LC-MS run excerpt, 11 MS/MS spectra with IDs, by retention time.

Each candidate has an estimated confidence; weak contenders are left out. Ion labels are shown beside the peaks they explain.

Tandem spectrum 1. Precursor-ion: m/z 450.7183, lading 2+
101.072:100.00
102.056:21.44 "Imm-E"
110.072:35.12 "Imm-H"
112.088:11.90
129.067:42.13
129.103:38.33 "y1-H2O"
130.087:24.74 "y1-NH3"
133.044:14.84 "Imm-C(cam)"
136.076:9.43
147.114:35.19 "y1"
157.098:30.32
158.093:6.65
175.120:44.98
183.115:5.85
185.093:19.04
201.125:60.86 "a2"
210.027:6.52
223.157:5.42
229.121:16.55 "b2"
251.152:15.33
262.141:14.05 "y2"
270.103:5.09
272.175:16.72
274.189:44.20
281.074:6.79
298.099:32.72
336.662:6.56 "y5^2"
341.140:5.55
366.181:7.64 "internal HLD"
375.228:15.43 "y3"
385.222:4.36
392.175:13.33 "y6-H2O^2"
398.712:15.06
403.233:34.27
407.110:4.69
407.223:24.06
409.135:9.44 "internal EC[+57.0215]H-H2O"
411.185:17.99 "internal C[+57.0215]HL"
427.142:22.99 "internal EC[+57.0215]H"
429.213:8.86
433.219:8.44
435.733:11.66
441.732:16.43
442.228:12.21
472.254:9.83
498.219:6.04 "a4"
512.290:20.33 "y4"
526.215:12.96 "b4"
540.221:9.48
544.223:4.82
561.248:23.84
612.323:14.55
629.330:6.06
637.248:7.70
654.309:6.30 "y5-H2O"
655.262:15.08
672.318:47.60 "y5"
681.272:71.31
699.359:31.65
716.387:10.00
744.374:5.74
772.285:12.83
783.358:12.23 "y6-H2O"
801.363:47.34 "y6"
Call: VEC[+57.0215]HLDK (0.99)
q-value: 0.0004

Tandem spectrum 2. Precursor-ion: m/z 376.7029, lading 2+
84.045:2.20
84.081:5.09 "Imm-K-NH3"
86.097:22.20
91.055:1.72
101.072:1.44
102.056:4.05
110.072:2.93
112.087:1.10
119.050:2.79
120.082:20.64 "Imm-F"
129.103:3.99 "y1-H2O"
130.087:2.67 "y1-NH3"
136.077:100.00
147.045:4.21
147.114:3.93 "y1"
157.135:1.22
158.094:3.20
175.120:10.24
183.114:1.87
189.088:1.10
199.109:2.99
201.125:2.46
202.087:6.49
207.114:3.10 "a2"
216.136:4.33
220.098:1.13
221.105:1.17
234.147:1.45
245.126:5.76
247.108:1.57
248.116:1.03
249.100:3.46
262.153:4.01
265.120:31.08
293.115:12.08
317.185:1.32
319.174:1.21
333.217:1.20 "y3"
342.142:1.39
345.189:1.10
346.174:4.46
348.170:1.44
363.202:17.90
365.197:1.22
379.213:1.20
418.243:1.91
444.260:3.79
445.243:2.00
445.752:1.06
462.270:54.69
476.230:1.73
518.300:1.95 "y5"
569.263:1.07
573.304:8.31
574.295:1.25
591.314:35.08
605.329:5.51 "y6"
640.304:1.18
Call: FSNASVK (0.90)
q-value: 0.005

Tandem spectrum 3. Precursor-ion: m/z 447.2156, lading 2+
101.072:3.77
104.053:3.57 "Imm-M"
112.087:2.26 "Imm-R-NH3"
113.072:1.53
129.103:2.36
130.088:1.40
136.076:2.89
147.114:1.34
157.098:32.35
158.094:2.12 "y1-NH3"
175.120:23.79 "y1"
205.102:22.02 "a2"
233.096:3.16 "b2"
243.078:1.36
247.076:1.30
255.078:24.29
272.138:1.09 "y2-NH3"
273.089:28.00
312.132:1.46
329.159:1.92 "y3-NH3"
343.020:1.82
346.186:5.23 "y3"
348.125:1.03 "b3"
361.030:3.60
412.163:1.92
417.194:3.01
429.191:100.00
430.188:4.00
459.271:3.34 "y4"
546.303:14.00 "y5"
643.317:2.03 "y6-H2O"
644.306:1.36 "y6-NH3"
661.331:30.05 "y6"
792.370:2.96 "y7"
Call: TMDSLGNR (0.99)
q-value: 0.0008

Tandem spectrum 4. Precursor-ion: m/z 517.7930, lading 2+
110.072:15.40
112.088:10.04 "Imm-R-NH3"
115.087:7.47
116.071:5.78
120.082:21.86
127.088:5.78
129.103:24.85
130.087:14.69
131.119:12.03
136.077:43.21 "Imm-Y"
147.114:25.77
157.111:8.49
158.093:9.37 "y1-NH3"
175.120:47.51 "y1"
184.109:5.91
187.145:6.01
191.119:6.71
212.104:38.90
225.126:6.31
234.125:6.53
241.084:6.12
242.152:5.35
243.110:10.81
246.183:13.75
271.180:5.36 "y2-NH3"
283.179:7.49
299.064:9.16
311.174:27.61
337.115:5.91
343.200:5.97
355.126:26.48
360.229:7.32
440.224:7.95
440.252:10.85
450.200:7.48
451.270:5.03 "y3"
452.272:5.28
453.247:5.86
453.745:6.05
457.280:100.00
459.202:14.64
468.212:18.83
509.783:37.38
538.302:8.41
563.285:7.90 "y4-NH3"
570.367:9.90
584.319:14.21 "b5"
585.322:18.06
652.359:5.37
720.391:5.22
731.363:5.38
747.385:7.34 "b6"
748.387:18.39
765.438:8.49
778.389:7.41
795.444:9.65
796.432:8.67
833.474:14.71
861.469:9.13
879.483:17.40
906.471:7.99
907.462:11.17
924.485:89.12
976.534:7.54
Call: RNLAEYLR (0.90)
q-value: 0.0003

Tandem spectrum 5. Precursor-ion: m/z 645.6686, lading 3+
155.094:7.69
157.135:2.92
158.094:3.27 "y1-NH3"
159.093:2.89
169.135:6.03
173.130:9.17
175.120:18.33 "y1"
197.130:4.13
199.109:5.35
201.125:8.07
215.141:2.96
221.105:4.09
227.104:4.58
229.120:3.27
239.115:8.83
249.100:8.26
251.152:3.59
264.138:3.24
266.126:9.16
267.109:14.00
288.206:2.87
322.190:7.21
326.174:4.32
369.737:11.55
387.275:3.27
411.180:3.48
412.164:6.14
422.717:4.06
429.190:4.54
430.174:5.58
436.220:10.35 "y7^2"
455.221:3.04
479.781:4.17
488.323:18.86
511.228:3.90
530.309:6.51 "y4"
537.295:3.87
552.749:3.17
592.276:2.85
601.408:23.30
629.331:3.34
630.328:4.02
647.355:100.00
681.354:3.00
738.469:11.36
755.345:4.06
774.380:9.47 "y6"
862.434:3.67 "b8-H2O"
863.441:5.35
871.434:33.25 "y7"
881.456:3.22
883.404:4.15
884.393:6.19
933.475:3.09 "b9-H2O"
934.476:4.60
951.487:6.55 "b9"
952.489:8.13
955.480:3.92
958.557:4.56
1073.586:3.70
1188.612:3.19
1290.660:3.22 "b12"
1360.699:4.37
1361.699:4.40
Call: KYTELGTSALPEDLNQR (0.90)
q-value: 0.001
Probable second peptide in the scan: HQYPVEEHTVATDDGYHLTVLR, charge 4, m/z 645.82; its peaks: 266.126 b2, 288.206 y2, 387.275 y3, 429.190 b3, 488.323 y4, 601.408 y5, 738.469 y6, 883.404 b7, 958.557 y8, 1073.586 y9, 1188.612 y10, 1360.699 y12

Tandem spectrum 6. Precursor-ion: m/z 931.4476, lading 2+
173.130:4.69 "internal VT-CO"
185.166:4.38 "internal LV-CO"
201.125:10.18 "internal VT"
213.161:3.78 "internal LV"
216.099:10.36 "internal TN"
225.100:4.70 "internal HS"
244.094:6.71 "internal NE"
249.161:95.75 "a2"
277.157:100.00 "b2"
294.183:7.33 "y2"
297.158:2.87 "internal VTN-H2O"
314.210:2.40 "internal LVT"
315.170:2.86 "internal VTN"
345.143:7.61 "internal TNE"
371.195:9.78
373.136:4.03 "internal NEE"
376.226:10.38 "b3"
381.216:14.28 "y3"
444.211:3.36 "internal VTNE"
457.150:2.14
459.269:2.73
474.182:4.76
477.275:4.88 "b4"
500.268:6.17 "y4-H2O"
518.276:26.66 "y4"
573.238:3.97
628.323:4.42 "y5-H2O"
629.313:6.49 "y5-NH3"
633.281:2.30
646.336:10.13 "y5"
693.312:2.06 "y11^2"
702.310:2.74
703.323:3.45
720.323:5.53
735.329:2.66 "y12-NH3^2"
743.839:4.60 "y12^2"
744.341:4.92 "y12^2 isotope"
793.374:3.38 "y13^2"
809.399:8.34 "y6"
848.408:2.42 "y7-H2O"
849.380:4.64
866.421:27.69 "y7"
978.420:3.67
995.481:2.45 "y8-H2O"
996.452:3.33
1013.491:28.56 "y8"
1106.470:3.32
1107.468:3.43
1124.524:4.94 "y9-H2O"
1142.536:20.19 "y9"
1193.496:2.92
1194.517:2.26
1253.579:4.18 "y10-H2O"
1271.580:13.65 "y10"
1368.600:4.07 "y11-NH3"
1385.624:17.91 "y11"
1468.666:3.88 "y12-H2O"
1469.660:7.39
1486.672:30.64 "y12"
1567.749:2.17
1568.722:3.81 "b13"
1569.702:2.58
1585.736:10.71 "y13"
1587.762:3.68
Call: YLVTNEEFGYQHSFK (0.99)
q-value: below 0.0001

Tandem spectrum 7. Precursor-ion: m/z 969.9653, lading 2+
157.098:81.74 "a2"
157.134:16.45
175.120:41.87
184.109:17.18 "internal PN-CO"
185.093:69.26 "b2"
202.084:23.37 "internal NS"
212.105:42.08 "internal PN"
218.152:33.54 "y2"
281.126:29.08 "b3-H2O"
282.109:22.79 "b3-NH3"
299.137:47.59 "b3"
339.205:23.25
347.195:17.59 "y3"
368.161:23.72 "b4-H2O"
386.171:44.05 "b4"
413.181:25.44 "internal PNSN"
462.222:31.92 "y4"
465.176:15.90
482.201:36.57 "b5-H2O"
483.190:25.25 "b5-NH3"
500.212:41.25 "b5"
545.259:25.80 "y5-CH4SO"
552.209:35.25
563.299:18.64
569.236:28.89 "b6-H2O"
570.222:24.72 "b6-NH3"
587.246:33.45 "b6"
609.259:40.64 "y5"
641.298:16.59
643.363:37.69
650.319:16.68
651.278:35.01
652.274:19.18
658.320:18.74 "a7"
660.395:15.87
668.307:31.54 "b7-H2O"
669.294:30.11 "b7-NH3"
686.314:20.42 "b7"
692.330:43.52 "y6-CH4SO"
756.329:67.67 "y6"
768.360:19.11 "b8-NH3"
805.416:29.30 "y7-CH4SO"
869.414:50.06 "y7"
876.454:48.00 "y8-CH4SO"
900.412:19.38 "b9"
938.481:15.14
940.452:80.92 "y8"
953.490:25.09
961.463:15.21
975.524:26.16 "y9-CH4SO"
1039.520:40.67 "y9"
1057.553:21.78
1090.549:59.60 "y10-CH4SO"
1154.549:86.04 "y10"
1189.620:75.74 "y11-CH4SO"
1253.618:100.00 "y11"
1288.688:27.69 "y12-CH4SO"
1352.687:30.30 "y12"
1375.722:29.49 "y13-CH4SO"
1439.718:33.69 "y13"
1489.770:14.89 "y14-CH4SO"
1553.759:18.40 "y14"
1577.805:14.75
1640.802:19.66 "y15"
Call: SPNSNSVVDVALFM[+15.9949]DEAK (0.99)
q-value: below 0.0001

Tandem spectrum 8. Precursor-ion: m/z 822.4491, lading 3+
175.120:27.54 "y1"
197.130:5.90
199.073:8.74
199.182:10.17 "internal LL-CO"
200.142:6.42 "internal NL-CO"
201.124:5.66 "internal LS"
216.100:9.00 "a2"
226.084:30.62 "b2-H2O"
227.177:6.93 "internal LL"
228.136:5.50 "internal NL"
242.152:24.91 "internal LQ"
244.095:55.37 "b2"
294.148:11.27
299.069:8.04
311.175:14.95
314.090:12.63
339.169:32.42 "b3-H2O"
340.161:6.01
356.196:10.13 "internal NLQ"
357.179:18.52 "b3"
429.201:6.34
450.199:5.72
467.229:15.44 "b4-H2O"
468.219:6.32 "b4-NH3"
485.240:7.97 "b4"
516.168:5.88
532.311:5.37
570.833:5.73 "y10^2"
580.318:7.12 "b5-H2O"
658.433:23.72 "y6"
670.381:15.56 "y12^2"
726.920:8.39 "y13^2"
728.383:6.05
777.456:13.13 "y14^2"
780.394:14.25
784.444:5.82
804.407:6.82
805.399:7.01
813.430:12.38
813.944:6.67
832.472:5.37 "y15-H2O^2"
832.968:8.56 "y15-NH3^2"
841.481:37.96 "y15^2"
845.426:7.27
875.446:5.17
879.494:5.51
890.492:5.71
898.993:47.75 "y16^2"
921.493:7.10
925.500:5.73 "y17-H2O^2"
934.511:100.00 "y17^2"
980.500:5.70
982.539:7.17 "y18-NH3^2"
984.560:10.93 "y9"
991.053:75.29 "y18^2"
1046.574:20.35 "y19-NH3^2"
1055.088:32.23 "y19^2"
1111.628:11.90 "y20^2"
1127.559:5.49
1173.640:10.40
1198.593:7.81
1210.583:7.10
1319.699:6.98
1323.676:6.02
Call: ENLQLADQTLAQRPNDLSGLLR (0.99)
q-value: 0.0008

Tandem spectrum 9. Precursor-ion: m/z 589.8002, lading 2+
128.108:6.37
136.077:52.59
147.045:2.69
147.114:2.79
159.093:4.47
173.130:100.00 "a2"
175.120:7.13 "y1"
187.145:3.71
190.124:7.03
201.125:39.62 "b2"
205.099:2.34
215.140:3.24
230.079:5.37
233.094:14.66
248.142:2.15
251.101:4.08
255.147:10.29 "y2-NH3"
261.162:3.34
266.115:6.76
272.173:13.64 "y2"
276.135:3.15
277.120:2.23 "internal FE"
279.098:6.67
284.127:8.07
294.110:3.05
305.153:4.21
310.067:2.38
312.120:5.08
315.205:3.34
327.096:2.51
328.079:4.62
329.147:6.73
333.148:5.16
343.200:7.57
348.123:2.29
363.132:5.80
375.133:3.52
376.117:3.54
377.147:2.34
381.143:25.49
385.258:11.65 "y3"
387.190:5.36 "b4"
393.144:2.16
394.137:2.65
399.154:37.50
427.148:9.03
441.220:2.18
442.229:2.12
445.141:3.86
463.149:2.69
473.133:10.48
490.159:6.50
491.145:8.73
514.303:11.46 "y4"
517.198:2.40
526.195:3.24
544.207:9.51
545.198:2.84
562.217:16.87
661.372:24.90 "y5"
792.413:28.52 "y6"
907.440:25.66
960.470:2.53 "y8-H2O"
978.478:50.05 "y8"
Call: SLADMFELPR (0.99)
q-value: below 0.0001

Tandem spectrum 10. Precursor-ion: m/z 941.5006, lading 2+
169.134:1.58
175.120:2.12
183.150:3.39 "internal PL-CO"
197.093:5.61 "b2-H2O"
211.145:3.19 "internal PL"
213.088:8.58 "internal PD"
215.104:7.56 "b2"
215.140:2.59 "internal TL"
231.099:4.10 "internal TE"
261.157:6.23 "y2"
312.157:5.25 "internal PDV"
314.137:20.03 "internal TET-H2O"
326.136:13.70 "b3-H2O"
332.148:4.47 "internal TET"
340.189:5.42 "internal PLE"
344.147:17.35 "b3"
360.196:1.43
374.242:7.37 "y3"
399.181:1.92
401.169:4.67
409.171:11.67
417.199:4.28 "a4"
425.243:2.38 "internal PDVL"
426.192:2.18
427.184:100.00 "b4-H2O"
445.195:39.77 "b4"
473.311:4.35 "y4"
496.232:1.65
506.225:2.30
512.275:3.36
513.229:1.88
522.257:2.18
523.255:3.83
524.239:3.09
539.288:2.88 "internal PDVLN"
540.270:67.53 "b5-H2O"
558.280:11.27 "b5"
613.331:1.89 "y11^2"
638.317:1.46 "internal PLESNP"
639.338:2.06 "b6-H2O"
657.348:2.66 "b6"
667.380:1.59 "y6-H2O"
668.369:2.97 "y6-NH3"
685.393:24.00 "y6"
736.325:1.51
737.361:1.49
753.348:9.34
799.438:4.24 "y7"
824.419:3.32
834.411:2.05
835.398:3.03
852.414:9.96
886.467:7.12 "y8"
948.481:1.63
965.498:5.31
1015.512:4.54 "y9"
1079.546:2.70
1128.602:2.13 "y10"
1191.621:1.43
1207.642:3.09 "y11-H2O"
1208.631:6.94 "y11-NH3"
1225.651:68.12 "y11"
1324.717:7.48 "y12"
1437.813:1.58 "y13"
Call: [+42.0106]-ATETLVPLESNPDVLNK (0.99)
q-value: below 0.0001

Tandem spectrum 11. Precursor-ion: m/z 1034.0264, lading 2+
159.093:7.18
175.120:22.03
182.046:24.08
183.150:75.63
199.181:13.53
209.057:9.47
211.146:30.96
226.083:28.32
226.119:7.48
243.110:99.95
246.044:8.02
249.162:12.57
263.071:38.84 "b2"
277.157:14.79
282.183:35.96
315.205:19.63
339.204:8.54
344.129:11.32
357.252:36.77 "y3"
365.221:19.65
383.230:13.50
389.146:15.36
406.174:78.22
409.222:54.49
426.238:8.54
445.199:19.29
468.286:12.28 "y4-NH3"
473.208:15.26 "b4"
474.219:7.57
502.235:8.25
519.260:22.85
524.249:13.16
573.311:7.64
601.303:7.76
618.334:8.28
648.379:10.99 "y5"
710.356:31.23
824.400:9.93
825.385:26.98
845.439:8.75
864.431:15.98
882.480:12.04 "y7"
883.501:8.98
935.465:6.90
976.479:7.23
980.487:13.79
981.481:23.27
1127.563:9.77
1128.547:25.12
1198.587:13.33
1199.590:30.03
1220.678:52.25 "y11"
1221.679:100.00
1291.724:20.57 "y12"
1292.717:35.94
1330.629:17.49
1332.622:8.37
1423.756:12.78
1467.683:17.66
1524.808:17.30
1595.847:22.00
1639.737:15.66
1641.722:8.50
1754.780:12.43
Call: DM[+15.9949]PIATMAPGALSFYQPLK (0.85); or DMPIATM[+15.9949]APGALSFYQPLK (0.05)
Same sequence; the site is what is uncertain.
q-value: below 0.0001

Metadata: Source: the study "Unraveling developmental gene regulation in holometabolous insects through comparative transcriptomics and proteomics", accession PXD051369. The origin of the sample is Bombyx mori. Developmental time course of the silkworm Bombyx mori covering egg, larval, pupal and adult stages, profiled by paired proteomics and 3' RNA-seq from the same whole-animal samples. Five pooled replicates per timepoint were measured by label-free single-shot proteomics to characterise stage-specific protein dynamics and compare them with transcripts and with Drosophila melanogaster. Sample conditions: material: whole animal; time: egg, freshly laid (white); stage: egg. Proteins were proteolysed with trypsin. Setup: Orbitrap Exploris 480, HCD.